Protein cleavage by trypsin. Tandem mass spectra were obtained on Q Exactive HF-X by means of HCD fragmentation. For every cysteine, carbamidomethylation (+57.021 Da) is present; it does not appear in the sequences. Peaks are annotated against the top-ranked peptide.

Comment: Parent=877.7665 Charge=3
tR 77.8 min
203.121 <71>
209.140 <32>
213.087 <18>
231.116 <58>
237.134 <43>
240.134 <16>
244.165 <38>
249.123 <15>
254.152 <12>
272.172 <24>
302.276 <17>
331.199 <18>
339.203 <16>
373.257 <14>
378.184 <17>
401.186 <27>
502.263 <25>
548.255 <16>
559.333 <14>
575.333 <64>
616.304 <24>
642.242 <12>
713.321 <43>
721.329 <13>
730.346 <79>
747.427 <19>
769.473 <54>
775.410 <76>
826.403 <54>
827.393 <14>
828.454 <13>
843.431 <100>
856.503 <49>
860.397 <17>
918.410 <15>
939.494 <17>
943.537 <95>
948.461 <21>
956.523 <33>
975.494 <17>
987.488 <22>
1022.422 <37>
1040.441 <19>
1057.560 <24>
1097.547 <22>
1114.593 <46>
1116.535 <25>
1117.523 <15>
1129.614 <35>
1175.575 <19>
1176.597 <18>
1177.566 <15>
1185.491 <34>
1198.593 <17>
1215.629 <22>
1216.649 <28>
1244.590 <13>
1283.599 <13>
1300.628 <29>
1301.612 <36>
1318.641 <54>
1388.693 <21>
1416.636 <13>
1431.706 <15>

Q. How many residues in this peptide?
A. 23 residues long.

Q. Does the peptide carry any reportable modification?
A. The answer is no.

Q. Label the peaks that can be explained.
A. y3 373.257, y4 559.333, y6 769.473, y7 856.503, y8 943.537, y9 1129.614, y10 1216.649, b7 775.410, b9 987.488, b10 1116.535, b11 1244.590, b12 1301.612, b12-18 1283.599

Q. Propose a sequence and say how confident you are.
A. IRVGEGYPDEQGNSWSSPLWVVR
Chance of being right: 99%

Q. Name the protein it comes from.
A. Uncharacterized protein (Esi_0003_0047, D7FVV2), residues 120 to 142.

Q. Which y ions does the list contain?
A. y3, y4, y6, y7, y8, y9 and y10.

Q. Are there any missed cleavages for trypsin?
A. 1 (after R2).